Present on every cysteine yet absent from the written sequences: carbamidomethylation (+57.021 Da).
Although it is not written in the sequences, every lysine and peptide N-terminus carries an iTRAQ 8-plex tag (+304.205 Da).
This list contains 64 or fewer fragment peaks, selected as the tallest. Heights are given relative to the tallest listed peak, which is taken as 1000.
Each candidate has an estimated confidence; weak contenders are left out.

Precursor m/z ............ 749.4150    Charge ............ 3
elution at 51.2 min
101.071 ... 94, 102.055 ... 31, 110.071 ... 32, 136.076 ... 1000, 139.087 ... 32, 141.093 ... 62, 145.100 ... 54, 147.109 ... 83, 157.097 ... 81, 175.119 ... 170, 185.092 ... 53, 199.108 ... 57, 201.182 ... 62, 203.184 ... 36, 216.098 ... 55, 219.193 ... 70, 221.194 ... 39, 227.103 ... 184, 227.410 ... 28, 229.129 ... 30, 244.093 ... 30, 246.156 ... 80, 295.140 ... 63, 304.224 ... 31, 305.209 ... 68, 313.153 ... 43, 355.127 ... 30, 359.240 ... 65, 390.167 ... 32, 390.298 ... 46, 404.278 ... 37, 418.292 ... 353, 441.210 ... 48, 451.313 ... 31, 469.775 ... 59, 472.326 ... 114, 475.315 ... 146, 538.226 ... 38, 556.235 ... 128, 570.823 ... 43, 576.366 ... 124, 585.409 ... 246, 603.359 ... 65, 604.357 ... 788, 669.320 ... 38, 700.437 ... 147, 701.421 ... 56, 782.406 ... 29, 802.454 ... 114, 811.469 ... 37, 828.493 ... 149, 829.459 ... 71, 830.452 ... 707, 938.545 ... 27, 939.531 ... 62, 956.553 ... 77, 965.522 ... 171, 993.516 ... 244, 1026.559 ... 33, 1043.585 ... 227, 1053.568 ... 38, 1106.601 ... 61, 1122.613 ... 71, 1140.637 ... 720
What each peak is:
- imm. Q, 101.071
- imm. E, 102.055
- imm. Y, 136.076
- internal-PS-CO, 157.097
- y1, 175.119
- internal-PS, 185.092
- internal-EP-CO, 199.108
- internal-SQ, 216.098
- internal-EP, 227.103
- y2-NH3, 229.129
- internal-QD, 244.093
- y2, 246.156
- internal-PSQ-H2O, 295.140
- internal-PSQ, 313.153
- y3, 359.240
- internal-PEY, 390.167
- a1, 390.298
- b1, 418.292
- internal-PSQQ, 441.210
- y8-H2O^2+, 469.775
- y4, 472.326
- b2, 475.315
- internal-PSQQD, 556.235
- y10^2+, 570.823
- a3, 576.366
- y5, 585.409
- b3, 604.357
- internal-PSQQDI, 669.320
- y6, 700.437
- b4, 701.421
- y7-NH3, 811.469
- y7, 828.493
- b5, 830.452
- y8-H2O, 938.545
- y8-NH3, 939.531
- y8, 956.553
- a6, 965.522
- b6, 993.516
- y9-NH3, 1026.559
- y9, 1043.585
- b7, 1106.601
- y10-H2O, 1122.613
- y10, 1140.637
Candidates, best first:
  LGEPEYIPSQQDILLAR (99%)
PTMs: only the fixed ones
Formula: C94[13C]7H164N25[15N]O31
Theoretical neutral mass: 2245.2261 Da
Mass error: -1.3 ppm
Bonds covered: 16 of 16
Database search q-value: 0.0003
Measured neutral mass: 2245.223 Da

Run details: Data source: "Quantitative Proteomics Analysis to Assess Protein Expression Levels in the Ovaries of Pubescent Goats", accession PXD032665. Source species: Capra hircus. Conditions of this sample: strain: Anhui white goat; material: ovary; itraq mix: prepubertal and pubertal ovaries. The digesting enzyme was trypsin. The experiment used Q Exactive HF as its mass spectrometer.